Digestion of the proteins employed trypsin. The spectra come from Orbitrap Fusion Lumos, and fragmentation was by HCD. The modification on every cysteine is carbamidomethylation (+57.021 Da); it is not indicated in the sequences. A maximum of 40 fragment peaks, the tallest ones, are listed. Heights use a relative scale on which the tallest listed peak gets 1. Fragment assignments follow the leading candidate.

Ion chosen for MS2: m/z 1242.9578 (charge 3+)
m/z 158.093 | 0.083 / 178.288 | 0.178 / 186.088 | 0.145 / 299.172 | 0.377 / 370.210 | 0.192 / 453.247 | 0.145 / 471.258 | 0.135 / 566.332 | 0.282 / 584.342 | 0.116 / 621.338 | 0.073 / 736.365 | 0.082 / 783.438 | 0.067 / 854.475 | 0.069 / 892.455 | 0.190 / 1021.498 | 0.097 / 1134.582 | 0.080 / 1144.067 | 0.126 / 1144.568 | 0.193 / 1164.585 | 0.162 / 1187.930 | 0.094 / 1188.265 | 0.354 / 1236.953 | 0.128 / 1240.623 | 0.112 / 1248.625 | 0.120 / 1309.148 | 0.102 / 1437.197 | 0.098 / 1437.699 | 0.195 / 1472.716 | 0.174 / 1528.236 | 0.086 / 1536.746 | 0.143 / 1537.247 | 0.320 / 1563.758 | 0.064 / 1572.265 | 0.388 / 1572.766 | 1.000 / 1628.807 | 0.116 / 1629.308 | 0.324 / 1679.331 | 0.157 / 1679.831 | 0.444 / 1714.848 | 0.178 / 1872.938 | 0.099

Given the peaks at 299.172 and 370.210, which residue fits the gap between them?
The gap amounts to 71.038; the matching residue is alanine (A) at residue mass 71.037.

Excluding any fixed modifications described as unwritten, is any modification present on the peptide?
Modifications to report: none.

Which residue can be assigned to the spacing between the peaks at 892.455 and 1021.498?
Peak-to-peak difference 129.043; matches glutamate (E), residue mass 129.043.

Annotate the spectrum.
[(621.338, "y5"), (736.365, "y6"), (892.455, "y8"), (1021.498, "y9"), (1134.582, "y10"), (1248.625, "y11"), (1872.938, "y17"), (1144.067, "y21²⁺"), (1437.197, "y26²⁺"), (1472.716, "y27²⁺"), (1536.746, "y28²⁺"), (1572.265, "y29²⁺"), (1628.807, "y30²⁺"), (1679.331, "y31²⁺"), (1714.848, "y32²⁺"), (186.088, "b2"), (299.172, "b3"), (370.210, "b4"), (471.258, "b5"), (584.342, "b6"), (783.438, "b8"), (854.475, "b9"), (1240.623, "b12"), (1528.236, "y28-NH3²⁺"), (1563.758, "y29-NH3²⁺"), (453.247, "b5-H2O"), (566.332, "b6-H2O"), (158.093, "a2"), (1236.953, "precursor-H2O³⁺"), (1144.568, "y21²⁺+i"), (1437.699, "y26²⁺+i"), (1537.247, "y28²⁺+i"), (1572.766, "y29²⁺+i"), (1629.308, "y30²⁺+i"), (1679.831, "y31²⁺+i")]

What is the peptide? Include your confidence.
NALATIAQAQEESLGDNKPADDLLNLEGVDRDLAF - 0.99

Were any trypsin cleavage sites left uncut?
Yes: after R31 (1 in all).

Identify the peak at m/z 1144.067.
Identity of m/z 1144.067: y21²⁺ - the last 21 residues (GDNKPADDLLNLEGVDRDLAF), charge 2+.

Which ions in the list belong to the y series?
y5, y6, y8, y9, y10, y11, y17, y21, y26, y27, y28, y29, y30, y31 and y32.

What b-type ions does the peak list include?
b2, b3, b4, b5, b6, b8, b9 and b12.